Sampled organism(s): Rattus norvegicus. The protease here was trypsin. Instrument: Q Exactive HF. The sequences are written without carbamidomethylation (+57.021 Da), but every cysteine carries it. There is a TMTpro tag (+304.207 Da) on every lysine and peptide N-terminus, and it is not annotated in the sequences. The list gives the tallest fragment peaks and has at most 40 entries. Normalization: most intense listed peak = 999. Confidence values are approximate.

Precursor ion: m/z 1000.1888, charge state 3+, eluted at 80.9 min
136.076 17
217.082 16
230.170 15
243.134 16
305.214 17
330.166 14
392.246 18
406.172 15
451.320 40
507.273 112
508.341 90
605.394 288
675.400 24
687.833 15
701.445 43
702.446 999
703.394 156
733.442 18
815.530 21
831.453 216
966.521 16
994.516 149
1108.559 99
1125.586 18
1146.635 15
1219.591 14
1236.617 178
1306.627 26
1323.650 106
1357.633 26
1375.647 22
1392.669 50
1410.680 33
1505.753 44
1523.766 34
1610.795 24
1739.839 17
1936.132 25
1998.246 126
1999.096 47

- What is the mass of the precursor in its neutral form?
  2997.545 Da, the result of (m/z minus 1.00728) times 3.

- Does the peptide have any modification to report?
  No, nothing to report.

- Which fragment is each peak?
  {"y1 +K": 451.32, "y2 +G": 508.34, "y3 +P": 605.39, "y4 +P": 702.45, "y5 +L": 815.53, "y8 +EDS": 1146.64, "b1 +S": 392.25, "b2 +D": 507.27, "b4 +PV": 703.39, "b5 +Q": 831.45, "b6 +Y": 994.52, "b7 +N": 1108.56, "b8 +Q": 1236.62, "b9 +S": 1323.65, "b10 +S": 1410.68, "b11 +L": 1523.77, "b12 +S": 1610.80, "b13 +E": 1739.84, "b8-NH3": 1219.59, "b9-NH3": 1306.63, "b10-H2O": 1392.67, "b11-H2O": 1505.75, "a4": 675.40, "a6": 966.52, "int(SE)": 217.08, "int(EI)": 243.13, "int(LSE)": 330.17, "int(QYN)": 406.17, "imm Y": 136.08, "intact tag": 305.21}

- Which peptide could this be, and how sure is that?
  SDPVQYNQSSLSEIEDSLPPGK
Conf.: 99%

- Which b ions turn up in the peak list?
  b1, b2, b4, b5, b6, b7, b8, b9, b10, b11, b12 and b13.

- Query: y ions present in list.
  y1, y2, y3, y4, y5 and y8.

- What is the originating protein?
  Vacuolar protein sorting 13 homolog A (Vps13a, A0A8I5ZVN0), residues 2513 to 2534; number of other genes with the same peptide: 2.

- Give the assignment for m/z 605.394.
  You are looking at y3 at m/z 605.394, which corresponds to the last 3 residues (PGK), charge 1+.